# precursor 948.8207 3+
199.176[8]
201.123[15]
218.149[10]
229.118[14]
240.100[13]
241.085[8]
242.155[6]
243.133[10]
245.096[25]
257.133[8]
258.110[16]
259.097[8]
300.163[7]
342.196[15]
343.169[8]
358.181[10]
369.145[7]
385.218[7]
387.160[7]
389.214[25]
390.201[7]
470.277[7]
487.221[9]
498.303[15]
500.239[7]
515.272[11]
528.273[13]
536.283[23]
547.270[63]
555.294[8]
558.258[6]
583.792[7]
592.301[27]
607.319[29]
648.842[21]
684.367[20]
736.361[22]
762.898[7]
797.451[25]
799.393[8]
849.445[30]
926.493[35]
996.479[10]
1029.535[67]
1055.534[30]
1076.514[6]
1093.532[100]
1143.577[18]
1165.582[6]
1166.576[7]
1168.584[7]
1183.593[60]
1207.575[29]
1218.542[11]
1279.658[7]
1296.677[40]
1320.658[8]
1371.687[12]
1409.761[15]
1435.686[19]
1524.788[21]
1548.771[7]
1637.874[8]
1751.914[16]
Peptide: KAGQLGELEEQLIDLNPM(+15.99)LEAFGNAK
Confidence: near certain
Other candidates: n/a
Modifications: oxidation on M18
Theoretical neutral mass: 2843.4375 Da
Matched intensity: 87%
Taxon: Entamoeba histolytica
Neutral mass: 2843.440 Da
Residues the ladder does not order: K1-Q4, G6-E7, G23-N24, A25-K26
Labelled peaks:
- y2, 218.149
- y4, 389.214
- y5, 536.283
- y6, 607.319
- y7, 736.361
- y8, 849.445
- y9, 996.479
- y10, 1093.532
- y10 2+, 547.270
- y11, 1207.575
- y12, 1320.658
- y13, 1435.686
- y14, 1548.771
- b4, 385.218
- b5, 498.303
- b7, 684.367
- b8, 797.451
- b9, 926.493
- b10, 1055.534
- b10 2+, 528.273
- b11, 1183.593
- b11 2+, 592.301
- b12, 1296.677
- b12 2+, 648.842
- b13, 1409.761
- b14, 1524.788
- b14 2+, 762.898
- b15, 1637.874
- b16, 1751.914
- y2-NH3, 201.123
- y10-CH4SO, 1029.535
- y10-NH3, 1076.514
- y10-CH4SO 2+, 515.272
- y11-CH4SO, 1143.577
- y13-CH4SO, 1371.687
- b11-H2O, 1165.582
- b11-NH3, 1166.576
- b11-NH3 2+, 583.792
- b12-NH3, 1279.658
- internal ID, 229.118
- internal EL, 243.133
- internal PM(+15.99), 245.096
- internal EQ, 258.110
- internal PM(+15.99)L, 358.181
- internal PM(+15.99)LE, 487.221
- internal PM(+15.99)LEA, 558.258

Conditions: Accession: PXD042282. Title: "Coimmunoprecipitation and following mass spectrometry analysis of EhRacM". Source species: Entamoeba histolytica HM-1:IMSS. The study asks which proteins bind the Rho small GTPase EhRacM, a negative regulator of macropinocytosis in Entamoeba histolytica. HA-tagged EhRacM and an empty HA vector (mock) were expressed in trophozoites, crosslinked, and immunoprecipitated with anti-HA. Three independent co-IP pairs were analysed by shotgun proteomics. The sample was digested using trypsin. The peptides were measured on Orbitrap Fusion Lumos.